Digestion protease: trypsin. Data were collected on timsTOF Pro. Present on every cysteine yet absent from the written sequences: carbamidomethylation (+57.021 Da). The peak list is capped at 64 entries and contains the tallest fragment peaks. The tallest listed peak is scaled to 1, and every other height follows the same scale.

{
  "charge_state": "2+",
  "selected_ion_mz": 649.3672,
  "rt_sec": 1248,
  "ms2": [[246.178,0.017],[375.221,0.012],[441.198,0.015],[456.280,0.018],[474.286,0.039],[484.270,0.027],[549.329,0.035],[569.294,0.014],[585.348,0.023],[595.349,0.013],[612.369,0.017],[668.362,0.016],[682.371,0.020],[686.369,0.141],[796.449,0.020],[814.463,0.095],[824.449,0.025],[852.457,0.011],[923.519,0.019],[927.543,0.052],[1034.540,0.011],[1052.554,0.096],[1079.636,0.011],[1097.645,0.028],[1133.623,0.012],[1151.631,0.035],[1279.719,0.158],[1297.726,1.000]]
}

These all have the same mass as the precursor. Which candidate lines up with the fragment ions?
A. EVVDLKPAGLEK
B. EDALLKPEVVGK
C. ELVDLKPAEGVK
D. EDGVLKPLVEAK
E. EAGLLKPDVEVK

E - EAGLLKPDVEVK.

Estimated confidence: 99%
Ions assigned: prec (1297.726), y6 (686.369), b10 (1052.554), y7 (814.463), y8 (927.543), y4 (474.286), y10 2+ (549.329), b11 (1151.631), y10 (1097.645), b5 (484.270), b8 (824.449), y7-H2O (796.449), b9 (923.519), y4-H2O (456.280), y2 (246.178), b6 (612.369), y6-H2O (668.362), internal PDVE (441.198), b6-NH3 (595.349), y3 (375.221), b11-H2O (1133.623), y10-H2O (1079.636), b10-H2O (1034.540)